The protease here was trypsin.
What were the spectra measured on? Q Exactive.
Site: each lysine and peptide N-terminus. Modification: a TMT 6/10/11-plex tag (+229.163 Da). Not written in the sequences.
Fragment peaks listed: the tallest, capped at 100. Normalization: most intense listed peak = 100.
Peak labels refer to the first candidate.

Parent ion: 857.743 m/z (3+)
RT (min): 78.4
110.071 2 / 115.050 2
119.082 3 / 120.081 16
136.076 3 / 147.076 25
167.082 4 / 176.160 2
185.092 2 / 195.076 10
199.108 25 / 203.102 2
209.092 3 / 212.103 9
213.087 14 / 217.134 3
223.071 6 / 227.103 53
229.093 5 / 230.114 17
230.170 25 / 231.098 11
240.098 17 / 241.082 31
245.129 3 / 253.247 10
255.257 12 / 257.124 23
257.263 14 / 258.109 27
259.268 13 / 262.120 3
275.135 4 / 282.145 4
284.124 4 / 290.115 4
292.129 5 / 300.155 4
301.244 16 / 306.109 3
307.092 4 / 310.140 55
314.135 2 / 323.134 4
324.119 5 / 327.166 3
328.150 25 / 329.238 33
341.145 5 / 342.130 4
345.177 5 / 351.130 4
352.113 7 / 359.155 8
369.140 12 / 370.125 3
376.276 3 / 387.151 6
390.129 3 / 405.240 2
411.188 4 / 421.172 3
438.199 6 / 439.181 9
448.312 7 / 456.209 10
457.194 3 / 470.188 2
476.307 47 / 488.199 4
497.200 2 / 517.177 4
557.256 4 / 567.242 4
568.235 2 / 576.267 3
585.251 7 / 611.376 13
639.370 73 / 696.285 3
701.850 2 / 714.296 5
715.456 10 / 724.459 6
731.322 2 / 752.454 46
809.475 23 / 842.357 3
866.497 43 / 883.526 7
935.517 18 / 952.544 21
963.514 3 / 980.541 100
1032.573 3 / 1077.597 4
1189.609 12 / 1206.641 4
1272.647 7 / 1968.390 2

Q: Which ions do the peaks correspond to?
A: {"147.08": "y1 +Q", "275.14": "y2 +Q", "329.24": "b1 +V", "476.31": "b2 +F", "639.37": "b3 +Y", "752.45": "b4 +L", "809.48": "b5 +G", "866.50": "b6 +G", "980.54": "b7 +N", "1077.60": "b8 +P", "1206.64": "b9 +E", "257.12": "y2-H2O", "258.11": "y2-NH3", "387.15": "y3-NH3", "963.51": "b7-NH3", "1189.61": "b9-NH3", "301.24": "a1", "448.31": "a2", "611.38": "a3", "724.46": "a4", "952.54": "a7", "115.05": "internal GG", "199.11": "internal PE-CO", "203.10": "internal ET-CO", "209.09": "internal PE-H2O", "212.10": "internal NP", "213.09": "internal ET-H2O", "217.13": "internal FP-CO", "227.10": "internal PE", "229.09": "internal GGN", "230.11": "internal TQ", "231.10": "internal ET", "245.13": "internal FP", "310.14": "internal PET-H2O", "323.13": "internal NPE-H2O", "328.15": "internal PET", "341.15": "internal NPE", "359.16": "internal ETQ", "456.21": "internal PETQ", "457.19": "internal PETE", "488.20": "internal ETQE", "585.25": "internal PETQE", "714.30": "internal PETQEE", "120.08": "imm F", "136.08": "imm Y", "230.17": "tag ion"}

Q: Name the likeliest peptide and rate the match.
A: VFYLGGNPETEFPETQEEQQ
Match probability: 0.99
Not ruled out: none found

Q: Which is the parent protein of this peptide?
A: Legumin J (LEGJ, P05692, Pisum sativum), residues 184 to 203 (not unique: other genes encoding it, 4).

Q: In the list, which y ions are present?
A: y1 and y2.

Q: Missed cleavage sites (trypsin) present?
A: Missed sites: 0.

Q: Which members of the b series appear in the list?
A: b1, b2, b3, b4, b5, b6, b7, b8 and b9.